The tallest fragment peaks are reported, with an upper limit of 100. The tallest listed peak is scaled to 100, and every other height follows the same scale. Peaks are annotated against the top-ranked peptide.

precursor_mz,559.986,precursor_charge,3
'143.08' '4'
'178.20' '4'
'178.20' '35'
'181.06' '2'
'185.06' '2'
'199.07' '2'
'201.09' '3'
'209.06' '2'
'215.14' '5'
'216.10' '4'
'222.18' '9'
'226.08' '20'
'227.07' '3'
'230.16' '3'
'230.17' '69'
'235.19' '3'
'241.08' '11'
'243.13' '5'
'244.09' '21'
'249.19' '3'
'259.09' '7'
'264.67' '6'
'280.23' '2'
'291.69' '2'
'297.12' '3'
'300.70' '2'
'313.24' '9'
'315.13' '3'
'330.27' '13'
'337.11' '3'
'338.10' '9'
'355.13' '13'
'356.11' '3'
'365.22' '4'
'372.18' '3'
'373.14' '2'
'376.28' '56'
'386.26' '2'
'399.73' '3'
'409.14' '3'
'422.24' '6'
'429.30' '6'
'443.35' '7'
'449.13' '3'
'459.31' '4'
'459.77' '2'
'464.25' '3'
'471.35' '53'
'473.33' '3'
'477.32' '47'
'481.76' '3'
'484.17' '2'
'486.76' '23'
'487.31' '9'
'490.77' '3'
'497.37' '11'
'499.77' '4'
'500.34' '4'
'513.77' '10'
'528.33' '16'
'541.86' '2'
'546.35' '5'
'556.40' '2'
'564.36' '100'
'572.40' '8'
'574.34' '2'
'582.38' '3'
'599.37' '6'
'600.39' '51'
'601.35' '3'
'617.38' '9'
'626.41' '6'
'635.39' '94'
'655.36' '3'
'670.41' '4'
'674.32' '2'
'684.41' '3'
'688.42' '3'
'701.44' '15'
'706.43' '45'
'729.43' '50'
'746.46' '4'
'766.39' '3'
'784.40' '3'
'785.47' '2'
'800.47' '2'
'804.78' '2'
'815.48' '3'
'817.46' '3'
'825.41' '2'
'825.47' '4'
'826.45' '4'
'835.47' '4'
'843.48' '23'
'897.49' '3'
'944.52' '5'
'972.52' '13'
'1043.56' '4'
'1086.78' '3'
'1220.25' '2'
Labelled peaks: 143.08 (int AA); 201.09 (int EA); 215.14 (int LE-CO); 216.10 (int EN-CO); 226.08 (int EN-H2O); 230.16 (y2-H2O++); 230.17 (cleaved tag); 241.08 (int EE-H2O); 243.13 (int LE); 244.09 (int EN); 259.09 (int EE); 291.69 (b3-H2O++); 297.12 (int NEA-H2O); 300.70 (b3++); 315.13 (int NEA); 330.27 (a1); 355.13 (int EEN-H2O); 365.22 (b4++); 372.18 (int LEE); 373.14 (int EEN); 376.28 (y1); 422.24 (b5++); 443.35 (a2); 459.31 (y2-H2O); 471.35 (b2); 477.32 (y2); 486.76 (b6++); 513.77 (b7-NH3++); 546.35 (y3-H2O); 564.36 (y3); 572.40 (a3); 582.38 (b3-H2O); 600.39 (b3); 617.38 (y4-H2O); 635.39 (y4); 688.42 (y5-H2O); 701.44 (a4); 706.43 (y5); 729.43 (b4); 815.48 (a5); 817.46 (y6-H2O); 825.47 (b5-H2O); 826.45 (b5-NH3); 835.47 (y6); 843.48 (b5); 944.52 (a6); 972.52 (b6); 1043.56 (b7)
Best hit: K[TMT6plex]LEENEAASTK[TMT6plex] [95%]
Protein: SUMO-activating enzyme subunit 2 (Uba2, Q9Z1F9); Location: 611-621; Species: Mus musculus

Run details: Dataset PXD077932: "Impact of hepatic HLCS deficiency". Sample source (organism): Mus musculus. Recorded for this sample: run type: fraction series; material: liver; genotype: Hlcs floxed; time: 24 h fasted; tmt mix: eGFP-injected control and iCre-injected Hlcs liver knockout; fraction: 21. Protease used: trypsin. Note that the data were acquired on Orbitrap Fusion Lumos with HCD fragmentation.